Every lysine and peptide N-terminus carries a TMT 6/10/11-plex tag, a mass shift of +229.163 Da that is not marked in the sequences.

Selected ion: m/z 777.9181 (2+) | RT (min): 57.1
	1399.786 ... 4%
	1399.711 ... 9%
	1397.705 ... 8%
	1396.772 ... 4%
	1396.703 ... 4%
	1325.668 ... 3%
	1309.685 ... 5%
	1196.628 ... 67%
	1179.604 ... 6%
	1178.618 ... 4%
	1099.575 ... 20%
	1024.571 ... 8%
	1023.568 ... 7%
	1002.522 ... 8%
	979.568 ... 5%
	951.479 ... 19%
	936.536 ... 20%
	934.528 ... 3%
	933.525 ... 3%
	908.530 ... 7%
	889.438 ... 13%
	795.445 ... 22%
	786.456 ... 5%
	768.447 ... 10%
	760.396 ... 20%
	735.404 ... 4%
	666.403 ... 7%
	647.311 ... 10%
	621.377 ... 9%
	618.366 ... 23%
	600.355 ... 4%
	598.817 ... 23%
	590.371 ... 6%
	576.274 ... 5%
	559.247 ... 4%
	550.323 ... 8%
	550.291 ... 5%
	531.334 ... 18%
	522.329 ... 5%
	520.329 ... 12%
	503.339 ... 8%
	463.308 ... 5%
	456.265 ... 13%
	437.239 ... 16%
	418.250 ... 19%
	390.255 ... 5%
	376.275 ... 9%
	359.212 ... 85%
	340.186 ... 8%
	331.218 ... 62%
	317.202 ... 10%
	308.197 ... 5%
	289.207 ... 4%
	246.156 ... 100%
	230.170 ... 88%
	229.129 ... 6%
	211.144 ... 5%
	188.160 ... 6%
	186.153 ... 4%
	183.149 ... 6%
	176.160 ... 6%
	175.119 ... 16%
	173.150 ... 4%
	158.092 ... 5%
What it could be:
* EPPLELANTDAR: near certain
Modified residues: only the fixed ones; Formula: C64[13C]4H112N17[15N]O23; Precursor mass error: -2.3 ppm; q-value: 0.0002; Precursor neutral mass: 1553.822 Da
Matched peaks:
ion	m/z
y1-NH3	158.09
y1	175.12
int PL-CO	183.15
int PL	211.14
y2-NH3	229.13
tag ion	230.17
y2	246.16
int PPL	308.20
a1	331.22
int PLE	340.19
b1	359.21
int PPLE	437.24
b2	456.27
y10++	550.29
int PPLEL	550.32
y5-NH3	559.25
y5	576.27
y11++	598.82
y6	647.31
b4	666.40
y7	760.40
b5	795.45
y8	889.44
b6	908.53
b7	979.57
y9	1002.52
y10	1099.58
y11-H2O	1178.62
y11-NH3	1179.60
y11	1196.63
b10	1309.69
Probable second peptide in the scan: STLSPAFTGSK (2+, m/z 777.45): y1 376.28, b2 418.25, y2 463.31, y3 520.33, b3 531.33, b4 618.37, y4 621.38, y5 768.45, b6 786.46, b7 933.53, y7 936.54, y8 1023.57

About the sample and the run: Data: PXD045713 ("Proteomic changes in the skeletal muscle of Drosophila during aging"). Source species: Drosophila melanogaster. Proteins were digested with trypsin. The instrument was Orbitrap Fusion, and the fragmentation method was HCD.